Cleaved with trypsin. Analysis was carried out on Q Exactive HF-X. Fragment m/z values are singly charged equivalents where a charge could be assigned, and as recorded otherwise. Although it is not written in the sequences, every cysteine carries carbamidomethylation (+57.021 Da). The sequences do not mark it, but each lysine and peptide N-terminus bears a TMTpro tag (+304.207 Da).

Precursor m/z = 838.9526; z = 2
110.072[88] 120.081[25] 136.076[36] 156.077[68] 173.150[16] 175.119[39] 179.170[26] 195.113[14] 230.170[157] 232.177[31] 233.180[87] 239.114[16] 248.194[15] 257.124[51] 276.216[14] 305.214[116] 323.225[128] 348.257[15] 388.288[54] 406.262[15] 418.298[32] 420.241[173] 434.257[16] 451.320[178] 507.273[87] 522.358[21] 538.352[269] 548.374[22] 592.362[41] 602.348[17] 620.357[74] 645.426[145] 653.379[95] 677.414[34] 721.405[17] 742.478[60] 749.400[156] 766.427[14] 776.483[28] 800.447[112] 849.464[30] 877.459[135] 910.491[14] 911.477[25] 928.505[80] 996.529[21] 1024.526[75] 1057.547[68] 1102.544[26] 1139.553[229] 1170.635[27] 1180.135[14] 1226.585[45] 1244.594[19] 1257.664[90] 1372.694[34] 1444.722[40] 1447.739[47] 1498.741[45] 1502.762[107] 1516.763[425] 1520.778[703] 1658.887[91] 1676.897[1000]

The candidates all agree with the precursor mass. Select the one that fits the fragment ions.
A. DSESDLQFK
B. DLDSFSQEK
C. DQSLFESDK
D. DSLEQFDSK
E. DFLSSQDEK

Selected: D, DSLEQFDSK. Matched b and y ion counts: 6 for A, 4 for B, 6 for C, 16 for D and 5 for E.

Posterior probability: 99%
Annotation:
  1676.897 prec+
  538.352 y2+
  1139.553 b7+
  451.320 y1+
  420.241 b1+
  749.400 b4+
  877.459 b5+
  305.214 tag ion
  800.447 y4+
  653.379 y3+
  1257.664 y8+
  507.273 b2+
  928.505 y5+
  1024.526 b6+
  620.357 b3+
  1057.547 y6+
  1226.585 b8+
  592.362 a3+
  849.464 a5+
  1170.635 y7+
  911.477 y5-NH3+
  120.081 immonium F
  996.529 a6+
  721.405 a4+
  602.348 b3-H2O+
  910.491 y5-H2O+